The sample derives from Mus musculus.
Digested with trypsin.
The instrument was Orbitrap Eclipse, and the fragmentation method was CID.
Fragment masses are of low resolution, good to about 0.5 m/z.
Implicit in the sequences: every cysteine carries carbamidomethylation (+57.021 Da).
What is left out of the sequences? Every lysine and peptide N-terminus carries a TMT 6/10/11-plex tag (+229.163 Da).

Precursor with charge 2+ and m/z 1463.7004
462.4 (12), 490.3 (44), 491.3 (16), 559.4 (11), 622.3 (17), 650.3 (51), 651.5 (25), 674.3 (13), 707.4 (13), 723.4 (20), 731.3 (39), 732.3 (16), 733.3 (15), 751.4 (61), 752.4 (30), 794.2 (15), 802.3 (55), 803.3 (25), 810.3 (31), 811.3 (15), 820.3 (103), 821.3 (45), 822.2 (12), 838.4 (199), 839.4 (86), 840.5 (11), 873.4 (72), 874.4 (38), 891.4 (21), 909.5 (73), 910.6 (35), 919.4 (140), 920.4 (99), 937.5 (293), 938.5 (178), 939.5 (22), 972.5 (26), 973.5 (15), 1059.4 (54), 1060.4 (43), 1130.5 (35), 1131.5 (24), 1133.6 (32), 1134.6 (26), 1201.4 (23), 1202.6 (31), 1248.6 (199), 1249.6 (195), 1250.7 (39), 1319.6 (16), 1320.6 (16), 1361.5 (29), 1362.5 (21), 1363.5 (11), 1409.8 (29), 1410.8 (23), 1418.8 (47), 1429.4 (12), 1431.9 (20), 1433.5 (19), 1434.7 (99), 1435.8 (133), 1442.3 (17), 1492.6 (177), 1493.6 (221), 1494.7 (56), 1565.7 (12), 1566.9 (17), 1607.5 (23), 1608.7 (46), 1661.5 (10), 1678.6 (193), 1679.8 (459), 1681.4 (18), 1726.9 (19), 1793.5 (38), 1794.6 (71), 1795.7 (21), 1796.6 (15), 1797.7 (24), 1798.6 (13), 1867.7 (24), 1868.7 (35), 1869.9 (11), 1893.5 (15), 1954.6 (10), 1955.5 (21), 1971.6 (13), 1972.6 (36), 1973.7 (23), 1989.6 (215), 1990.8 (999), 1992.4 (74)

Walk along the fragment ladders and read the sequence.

A neutral mass of 2925.386 Da follows from the precursor at m/z 1463.7004 with charge 2+.

Here is the y series, read from the C-terminus and starting from water plus a proton (19.018):
y(n) 674.3: +655.3 = residues left unassigned
y(n) 731.3: +57.0 = G
y(n) 802.3: +71.0 = A
y(n) 873.4: +71.1 = A
y(n) 972.5: +99.1 = V
y(n) 1059.4: +86.9 = S
y(n) 1130.5: +71.1 = A
y(n) 1201.4: +70.9 = A
y(n) 1361.5: +160.1 = C(+57.02)
y(n) 1492.6: +131.1 = M
y(n) 1678.6: +186.0 = possibly W, or A + D, or E + G, or S + V
Delta mass, final y ion to intact peptide (MH+): 1247.8 = residues left unassigned

Take a proton (1.007) as the start and read the b series from the N-terminus:
b2 490.3: +489.3 = possibly E + M, or F + L/I, or L/I + M(+15.99), or P + Y, after taking off the terminal +229.16
b3 650.3: +160.0 = C(+57.02)
b4 751.4: +101.1 = T
b5 838.4: +87.0 = S
b6 937.5: +99.1 = V
b8 1133.6: +196.1 = possibly P + V
b9 1248.6: +115.0 = D
b10 1319.6: +71.0 = A
b11 1434.7: +115.1 = D
b12 1565.7: +131.0 = M
b(n) 1867.7: +302.0 = residues left unassigned

That gives <489.3>CTSV<196.1>DADMCAASVAAG<655.3>; these steps do not settle the rest.

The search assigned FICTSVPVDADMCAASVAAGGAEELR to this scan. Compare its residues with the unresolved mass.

489.3 Da is (+229.16)-FI, whose residues add up to 489.315.
196.1 Da is PV, whose residues add up to 196.121.
655.3 Da is GAEELR, whose residues add up to 655.329.
Its calculated mass is 2925.387 Da, and the precursor gives 2925.386.

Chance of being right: 0.99
Interpreted peaks:
ion	m/z
b6	937.5
b9	1248.6
b5	838.4
b9 isotope	1249.6
y17	1678.6
b6 isotope	938.5
y15	1492.6
b6-H2O	919.4
b5-H2O	820.3
b6-H2O isotope	920.4
b11	1434.7
b5 isotope	839.4
a6	909.5
y9	873.4
b4	751.4
y8	802.3
y11	1059.4
b3	650.3
b2	490.3
y11 isotope	1060.4
y7	731.3
y9 isotope	874.4
y12	1130.5
b8	1133.6
a5	810.3
b4 isotope	752.4
y14	1361.5
b8 isotope	1134.6
y10	972.5
y8 isotope	803.3
b3 isotope	651.5
y12 isotope	1131.5
b15	1867.7
y13	1201.4
y14 isotope	1362.5
a3	622.3
b10 isotope	1320.6
b2 isotope	491.3
b10	1319.6
y7 isotope	732.3
y10 isotope	973.5
y6	674.3
b12	1565.7